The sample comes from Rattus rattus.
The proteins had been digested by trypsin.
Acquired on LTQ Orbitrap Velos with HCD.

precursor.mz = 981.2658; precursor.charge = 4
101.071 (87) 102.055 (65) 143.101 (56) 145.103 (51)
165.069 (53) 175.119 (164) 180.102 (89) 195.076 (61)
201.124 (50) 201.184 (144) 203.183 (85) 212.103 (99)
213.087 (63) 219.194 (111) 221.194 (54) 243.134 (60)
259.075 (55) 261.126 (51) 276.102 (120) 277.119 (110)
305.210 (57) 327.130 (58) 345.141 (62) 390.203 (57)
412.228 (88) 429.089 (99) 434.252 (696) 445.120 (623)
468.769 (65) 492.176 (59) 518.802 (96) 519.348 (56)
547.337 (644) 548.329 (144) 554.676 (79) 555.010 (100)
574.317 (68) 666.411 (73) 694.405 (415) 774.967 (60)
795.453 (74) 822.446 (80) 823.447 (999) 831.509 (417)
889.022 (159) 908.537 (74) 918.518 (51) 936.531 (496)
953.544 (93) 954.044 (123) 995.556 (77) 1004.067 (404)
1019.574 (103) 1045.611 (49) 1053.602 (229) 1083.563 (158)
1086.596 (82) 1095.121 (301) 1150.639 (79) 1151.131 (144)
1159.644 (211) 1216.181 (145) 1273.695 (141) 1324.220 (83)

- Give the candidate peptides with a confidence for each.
  (+304.21)-EIFELM(+15.99)QTDLEM(+15.99)VTEDLAQK(+304.21)VNRPYLR 0.99

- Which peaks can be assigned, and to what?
  m/z 175.119: y1
m/z 774.967: y10^2+
m/z 831.509: y11^2+
m/z 554.676: y11^3+
m/z 889.022: y12^2+
m/z 953.544: y13^2+
m/z 1004.067: y14^2+
m/z 1053.602: y15^2+
m/z 434.252: b1
m/z 547.337: b2
m/z 694.405: b3
m/z 823.447: b4
m/z 936.531: b5
m/z 1083.563: b6
m/z 995.556: y14-17^2+
m/z 918.518: b5-18
m/z 1019.574: b6-64
m/z 519.348: a2
m/z 666.411: a3
m/z 795.453: a4
m/z 908.537: a5
m/z 201.124: int. VT
m/z 243.134: int. EL
m/z 261.126: int. LM(+15.99)
m/z 276.102: int. M(+15.99)Q
m/z 277.119: int. FE
m/z 327.130: int. QTD-18
m/z 345.141: int. QTD
m/z 390.203: int. IFE
m/z 492.176: int. M(+15.99)QTD
m/z 101.071: immonium Q
m/z 102.055: immonium E
m/z 305.210: cleaved tag
m/z 555.010: y11^3+ isotope
m/z 954.044: y13^2+ isotope

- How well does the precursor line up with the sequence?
  Theoretical m/z = 981.2692, thus error = -3.5 ppm.

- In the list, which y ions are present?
  y1, y10, y11, y12, y13, y14 and y15.

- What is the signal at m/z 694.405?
  m/z 694.405 corresponds to b3, i.e. the first 3 residues (EIF), charge 1+.